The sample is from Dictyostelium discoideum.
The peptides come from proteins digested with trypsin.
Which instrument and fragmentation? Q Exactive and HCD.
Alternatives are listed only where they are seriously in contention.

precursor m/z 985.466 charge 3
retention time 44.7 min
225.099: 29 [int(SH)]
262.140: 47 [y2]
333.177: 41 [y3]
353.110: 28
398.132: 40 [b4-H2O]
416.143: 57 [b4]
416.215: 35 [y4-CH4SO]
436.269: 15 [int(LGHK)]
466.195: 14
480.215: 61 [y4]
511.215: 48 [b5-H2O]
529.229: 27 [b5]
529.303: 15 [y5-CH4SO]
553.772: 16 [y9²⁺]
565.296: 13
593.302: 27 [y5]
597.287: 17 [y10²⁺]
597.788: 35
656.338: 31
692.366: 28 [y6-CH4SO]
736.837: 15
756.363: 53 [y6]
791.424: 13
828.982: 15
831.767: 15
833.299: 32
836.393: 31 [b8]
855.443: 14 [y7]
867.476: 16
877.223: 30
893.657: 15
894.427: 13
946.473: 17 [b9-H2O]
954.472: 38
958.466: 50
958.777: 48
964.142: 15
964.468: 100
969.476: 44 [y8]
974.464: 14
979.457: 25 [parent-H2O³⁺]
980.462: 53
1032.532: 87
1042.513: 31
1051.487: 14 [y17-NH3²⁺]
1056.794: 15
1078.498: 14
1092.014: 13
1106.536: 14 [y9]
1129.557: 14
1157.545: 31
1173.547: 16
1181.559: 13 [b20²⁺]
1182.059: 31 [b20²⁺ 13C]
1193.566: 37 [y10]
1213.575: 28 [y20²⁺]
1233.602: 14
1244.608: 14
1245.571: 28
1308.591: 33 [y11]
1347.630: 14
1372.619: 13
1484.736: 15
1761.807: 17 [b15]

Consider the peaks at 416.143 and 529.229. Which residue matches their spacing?
The residue matching the gap of 113.086 is leucine or isoleucine (L/I), residue mass 113.084.

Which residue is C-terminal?
Residue: lysine (K).

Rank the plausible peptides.
EDGNILGHKLEYNYN[Deamidated]SHNVYIM[Oxidation]ADK
Estimated confidence: very likely

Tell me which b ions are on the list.
b4, b5, b8, b15 and b20.